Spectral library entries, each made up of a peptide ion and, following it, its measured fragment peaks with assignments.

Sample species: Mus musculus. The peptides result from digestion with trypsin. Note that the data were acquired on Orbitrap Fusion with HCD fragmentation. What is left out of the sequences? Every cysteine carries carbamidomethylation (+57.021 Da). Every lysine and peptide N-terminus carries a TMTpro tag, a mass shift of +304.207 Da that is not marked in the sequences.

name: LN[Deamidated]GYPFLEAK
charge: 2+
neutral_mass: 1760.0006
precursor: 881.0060
productMz: [103.755, 108.986, 114.560, 120.081, 136.076, 143.732, 144.885, 167.373, 170.301, 173.497, 184.301, 195.102, 197.792, 201.125, 201.738, 230.170, 232.177, 233.180, 256.965, 273.644, 305.216, 321.777, 323.686, 328.630, 376.253, 388.287, 390.305, 404.284, 418.300, 451.322, 474.813, 477.614, 477.649, 522.359, 533.328, 557.801, 564.406, 576.910, 590.347, 605.361, 644.050, 651.402, 695.445, 753.413, 767.396, 955.138, 997.534, 1008.607, 1025.606, 1027.108, 1094.983, 1160.870, 1228.693, 1304.322, 1327.206, 1343.720, 1598.872, 1600.880, 1603.892, 1605.868]
intensity: [6, 8, 7, 13, 13, 8, 7, 9, 9, 100, 9, 11, 8, 12, 10, 29, 11, 16, 10, 14, 39, 12, 10, 10, 18, 14, 15, 12, 45, 71, 16, 16, 15, 38, 77, 10, 21, 12, 14, 11, 11, 31, 14, 22, 15, 13, 13, 43, 12, 11, 11, 11, 52, 11, 14, 27, 18, 26, 27, 25]
assignment: [null, null, null, "Imm-F", "Imm-Y", null, null, null, null, null, null, null, null, null, null, null, null, null, null, null, "whole tag", null, null, null, null, null, "a1+", null, "b1+", "y1+", null, null, null, "y2+", "b2+", null, null, null, "b3+", null, null, "y3+", null, "b4+", null, null, "b6+", "y6+", null, null, null, null, "y8+", null, null, "y9+", null, null, null, null]
ID confidence: 99%